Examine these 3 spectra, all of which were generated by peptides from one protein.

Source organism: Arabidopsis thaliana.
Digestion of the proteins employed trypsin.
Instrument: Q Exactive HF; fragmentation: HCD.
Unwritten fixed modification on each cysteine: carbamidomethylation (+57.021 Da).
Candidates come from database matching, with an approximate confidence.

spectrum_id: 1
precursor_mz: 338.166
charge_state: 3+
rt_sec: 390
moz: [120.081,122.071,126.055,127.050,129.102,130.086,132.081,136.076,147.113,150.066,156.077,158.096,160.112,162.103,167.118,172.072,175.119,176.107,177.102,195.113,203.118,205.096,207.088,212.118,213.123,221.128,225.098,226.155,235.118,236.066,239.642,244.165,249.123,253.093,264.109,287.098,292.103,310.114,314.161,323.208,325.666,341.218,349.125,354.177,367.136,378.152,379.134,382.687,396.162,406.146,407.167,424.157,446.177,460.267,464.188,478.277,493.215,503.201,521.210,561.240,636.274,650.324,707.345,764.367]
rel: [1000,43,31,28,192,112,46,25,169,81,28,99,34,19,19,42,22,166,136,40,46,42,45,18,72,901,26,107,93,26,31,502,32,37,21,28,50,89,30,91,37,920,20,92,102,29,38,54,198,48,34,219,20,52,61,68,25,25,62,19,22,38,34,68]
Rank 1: TFGGGDHPPK 0.99
Fragment annotation:
- imm F, 120.081
- y3, 341.218
- a2, 221.128
- y2, 244.165
- y1-18, 129.102
- y1, 147.113
- int. FG-28, 177.102
- y1-17, 130.086
- y2-18, 226.155
- int. GGDH, 367.136
- int. HP, 235.118
- y7^2, 354.177
- y3-18, 323.208
- int. GDH, 310.114
- y4, 478.277
- y8, 764.367
- y8^2, 382.687
- y4-18, 460.267
- int. FG, 205.096
- int. GGG, 172.072
- int. PP, 195.113
- y6, 650.324
- int. DH, 253.093
- y6^2, 325.666
- y7, 707.345
- int. GDHP, 407.167
- b2, 249.123
- y4^2, 239.642
- int. GGGD, 287.098
- int. DH-28, 225.098
- int. PP-28, 167.118

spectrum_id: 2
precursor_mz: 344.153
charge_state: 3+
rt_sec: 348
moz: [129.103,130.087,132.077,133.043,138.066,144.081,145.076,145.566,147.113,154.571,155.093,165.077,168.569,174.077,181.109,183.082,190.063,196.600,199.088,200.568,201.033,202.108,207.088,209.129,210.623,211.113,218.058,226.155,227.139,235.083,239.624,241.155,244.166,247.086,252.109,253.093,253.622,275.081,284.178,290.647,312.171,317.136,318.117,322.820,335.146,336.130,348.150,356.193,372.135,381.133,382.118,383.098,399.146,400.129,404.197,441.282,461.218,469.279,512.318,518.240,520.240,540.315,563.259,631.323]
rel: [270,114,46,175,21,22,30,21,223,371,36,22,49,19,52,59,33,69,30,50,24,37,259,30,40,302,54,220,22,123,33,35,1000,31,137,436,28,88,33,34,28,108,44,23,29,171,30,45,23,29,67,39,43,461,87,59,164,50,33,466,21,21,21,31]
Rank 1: HN(deam)M(ox)LGGCPK 0.98
Fragment annotation:
- y2, 244.166
- y5, 518.240
- b3, 400.129
- b2, 253.093
- y6^3, 211.113
- y1-18, 129.103
- y1, 147.113
- y2-18, 226.155
- imm C(cam), 133.043
- b3-64, 336.130
- y4, 461.218
- b2-18, 235.083
- y1-17, 130.087
- int. GGC, 275.081
- y3, 404.197
- b3-18, 382.118
- int. GC, 218.058
- b3^2, 200.568
- b3-17, 383.098
- int. GC-28, 190.063
- y6, 631.323
- prec-64^3, 322.820
- a3, 372.135
- y2-17, 227.139
- b6-64, 563.259

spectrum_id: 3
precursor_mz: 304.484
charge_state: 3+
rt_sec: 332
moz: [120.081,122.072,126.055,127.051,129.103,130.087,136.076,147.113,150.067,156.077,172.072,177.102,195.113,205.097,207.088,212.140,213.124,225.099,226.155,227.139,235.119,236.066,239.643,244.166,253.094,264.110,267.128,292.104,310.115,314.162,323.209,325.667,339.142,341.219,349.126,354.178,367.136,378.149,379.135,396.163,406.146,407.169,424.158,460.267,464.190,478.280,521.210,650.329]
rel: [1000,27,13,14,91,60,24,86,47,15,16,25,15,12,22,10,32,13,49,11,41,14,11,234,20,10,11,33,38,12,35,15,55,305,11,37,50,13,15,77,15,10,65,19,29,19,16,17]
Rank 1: FGGGDHPPK 0.99
Fragment annotation:
- imm F, 120.081
- y3, 341.219
- y2, 244.166
- y1-18, 129.103
- y1, 147.113
- y1-17, 130.087
- int. GGDH, 367.136
- y2-18, 226.155
- int. HP, 235.119
- int. GDH, 310.115
- y7^2, 354.178
- y3-18, 323.209
- a2, 177.102
- int. DH, 253.094
- y4-18, 460.267
- y4, 478.280
- y6, 650.329
- int. GGG, 172.072
- int. PP, 195.113
- y6^2, 325.667
- int. DH-28, 225.099
- b2, 205.097
- y2-17, 227.139
- y4^2, 239.643
- int. GDHP, 407.169

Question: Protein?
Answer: Glutathione S-transferase class-mu 26 kDa isozyme (P08515, Schistosoma japonicum).

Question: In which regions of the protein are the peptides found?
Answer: HNMLGGCPK (79-87), TFGGGDHPPK (209-218), FGGGDHPPK (210-218).

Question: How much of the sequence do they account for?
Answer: Coverage by residue: 19 of 218 (9%).